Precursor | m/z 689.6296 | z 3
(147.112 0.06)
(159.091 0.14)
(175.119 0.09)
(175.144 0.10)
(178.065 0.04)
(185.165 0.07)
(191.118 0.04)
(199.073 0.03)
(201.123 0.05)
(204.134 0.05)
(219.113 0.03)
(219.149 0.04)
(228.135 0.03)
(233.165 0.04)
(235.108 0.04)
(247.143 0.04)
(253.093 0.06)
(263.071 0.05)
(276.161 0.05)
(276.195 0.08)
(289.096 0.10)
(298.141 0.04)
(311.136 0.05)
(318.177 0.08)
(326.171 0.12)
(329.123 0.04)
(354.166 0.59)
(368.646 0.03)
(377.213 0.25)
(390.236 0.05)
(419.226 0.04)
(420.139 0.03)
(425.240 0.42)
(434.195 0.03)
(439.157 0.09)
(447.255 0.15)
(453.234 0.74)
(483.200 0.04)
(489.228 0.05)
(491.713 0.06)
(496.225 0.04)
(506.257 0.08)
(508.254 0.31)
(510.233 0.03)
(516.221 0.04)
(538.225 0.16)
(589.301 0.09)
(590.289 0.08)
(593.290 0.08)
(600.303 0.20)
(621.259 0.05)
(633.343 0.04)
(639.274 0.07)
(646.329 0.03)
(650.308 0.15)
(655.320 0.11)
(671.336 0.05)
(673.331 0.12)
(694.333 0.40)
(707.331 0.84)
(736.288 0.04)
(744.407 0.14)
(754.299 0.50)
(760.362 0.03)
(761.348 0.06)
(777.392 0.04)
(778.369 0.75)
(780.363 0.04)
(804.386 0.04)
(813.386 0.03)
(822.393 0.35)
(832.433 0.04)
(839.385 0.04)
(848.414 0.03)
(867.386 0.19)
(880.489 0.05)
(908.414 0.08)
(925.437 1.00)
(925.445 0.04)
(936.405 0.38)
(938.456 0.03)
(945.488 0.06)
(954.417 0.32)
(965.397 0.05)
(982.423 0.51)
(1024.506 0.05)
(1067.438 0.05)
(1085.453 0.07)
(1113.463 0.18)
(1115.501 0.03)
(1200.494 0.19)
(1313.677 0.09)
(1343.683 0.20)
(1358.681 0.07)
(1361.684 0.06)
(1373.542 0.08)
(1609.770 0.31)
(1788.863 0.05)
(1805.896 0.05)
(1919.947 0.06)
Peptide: HDGEVTDLSMC(+57.02)QWMTTR
Probability: 0.99
Also possible: none in contention
Matched intensity: 36%; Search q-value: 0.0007; Stretches of unproven order: H1-D2, G3-E4
What each peak is: 982.423 is y7, 754.299 is b7, 694.333 is y5, 936.405 is b9-H2O, 822.393 is y6, 954.417 is b9, 508.254 is y4, 377.213 is y3, 867.386 is b8, 1200.494 is y9, 1113.463 is y8, 538.225 is b5, 159.091 is immonium W, 175.119 is y1, 439.157 is b4, 1373.542 is b12, 1085.453 is b10, 639.274 is b6, 253.093 is b2, 491.713 is y7²⁺, 1067.438 is b10-H2O, 621.259 is b6-H2O, 311.136 is b6-H2O²⁺, 839.385 is a8, 483.200 is y7-NH3²⁺, 736.288 is b7-H2O, 804.386 is y6-H2O, 368.646 is b7-H2O²⁺, 510.233 is a5, 434.195 is b8²⁺, 420.139 is int. MC(+57.02)Q

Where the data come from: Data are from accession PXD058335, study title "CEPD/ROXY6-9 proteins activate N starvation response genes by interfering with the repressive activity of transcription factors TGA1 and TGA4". The sample was prepared from Arabidopsis thaliana. Sample conditions: strain: Col-0; material: root; treatment: biotin 150 µM, 1 h; extract: streptavidin pull-down of biotinylated proteins. Cleavage enzyme: trypsin. Measured on Q Exactive HF. Note that fragments of known charge are reported as if singly charged.